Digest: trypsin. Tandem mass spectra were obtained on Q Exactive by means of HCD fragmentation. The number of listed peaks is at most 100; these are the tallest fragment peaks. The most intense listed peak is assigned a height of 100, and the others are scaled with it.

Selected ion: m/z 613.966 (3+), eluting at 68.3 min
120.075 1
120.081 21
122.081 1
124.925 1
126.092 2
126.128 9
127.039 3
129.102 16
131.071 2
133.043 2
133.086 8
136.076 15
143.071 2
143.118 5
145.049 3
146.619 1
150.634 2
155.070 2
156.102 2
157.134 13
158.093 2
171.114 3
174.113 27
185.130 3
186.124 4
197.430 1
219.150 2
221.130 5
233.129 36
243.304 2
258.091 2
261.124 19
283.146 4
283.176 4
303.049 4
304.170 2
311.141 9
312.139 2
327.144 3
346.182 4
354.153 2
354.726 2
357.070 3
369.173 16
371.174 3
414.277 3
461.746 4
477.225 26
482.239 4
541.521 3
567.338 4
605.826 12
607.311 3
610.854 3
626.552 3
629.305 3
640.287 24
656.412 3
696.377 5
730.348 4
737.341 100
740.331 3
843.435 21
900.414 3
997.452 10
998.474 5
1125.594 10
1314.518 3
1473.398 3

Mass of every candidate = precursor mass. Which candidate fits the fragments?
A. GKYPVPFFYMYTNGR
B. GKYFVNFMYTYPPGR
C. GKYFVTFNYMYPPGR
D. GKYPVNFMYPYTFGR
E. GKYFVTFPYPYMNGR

Option E, GKYFVTFPYPYMNGR. Count of matched b and y ions: 3 for A, 1 for B, 4 for C, 1 for D and 10 for E.

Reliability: 99%
Ions assigned:
120.08,imm F
136.08,imm Y
158.09,y1-17
186.12,b2
233.13,internal PY-28
261.12,internal PY
283.15,internal YF-28
311.14,internal YF
312.14,y5-17(2+)
346.18,y3
369.17,y6(2+)
461.75,b8-18(2+)
477.23,y4
640.29,y5
696.38,b6
737.34,y6
843.44,b7
900.41,y7
997.45,y8